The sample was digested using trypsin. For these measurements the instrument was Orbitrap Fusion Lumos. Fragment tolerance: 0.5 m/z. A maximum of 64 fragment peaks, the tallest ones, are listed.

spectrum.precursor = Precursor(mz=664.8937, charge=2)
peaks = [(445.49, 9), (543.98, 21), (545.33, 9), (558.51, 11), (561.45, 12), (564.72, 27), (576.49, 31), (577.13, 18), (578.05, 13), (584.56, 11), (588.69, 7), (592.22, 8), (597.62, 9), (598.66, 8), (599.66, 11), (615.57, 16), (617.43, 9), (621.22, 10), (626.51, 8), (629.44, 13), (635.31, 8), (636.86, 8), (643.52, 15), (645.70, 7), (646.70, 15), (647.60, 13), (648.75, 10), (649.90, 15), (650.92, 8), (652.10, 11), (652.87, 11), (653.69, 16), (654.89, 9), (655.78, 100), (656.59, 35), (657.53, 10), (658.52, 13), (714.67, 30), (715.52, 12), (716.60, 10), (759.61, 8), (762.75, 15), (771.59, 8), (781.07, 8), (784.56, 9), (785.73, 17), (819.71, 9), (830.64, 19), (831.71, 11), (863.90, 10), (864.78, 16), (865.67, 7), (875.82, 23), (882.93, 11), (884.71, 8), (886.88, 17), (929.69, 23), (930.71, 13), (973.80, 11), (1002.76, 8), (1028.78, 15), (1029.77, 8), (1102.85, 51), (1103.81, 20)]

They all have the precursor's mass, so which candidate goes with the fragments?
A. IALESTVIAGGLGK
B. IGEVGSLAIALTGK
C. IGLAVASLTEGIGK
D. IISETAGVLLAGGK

D - IISETAGVLLAGGK. Count of matched b and y ions: 2 for A, 3 for B, 1 for C and 11 for D.

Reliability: confident, 99%
Peak identities:
  445.49 y5
  558.51 y6
  597.62 b6-H2O
  615.57 b6
  655.78 p-H2O²⁺
  714.67 y8
  715.52 y8 isotope
  771.59 b8
  785.73 y9
  884.71 b9
  886.88 y10
  1102.85 y12
  1103.81 y12 isotope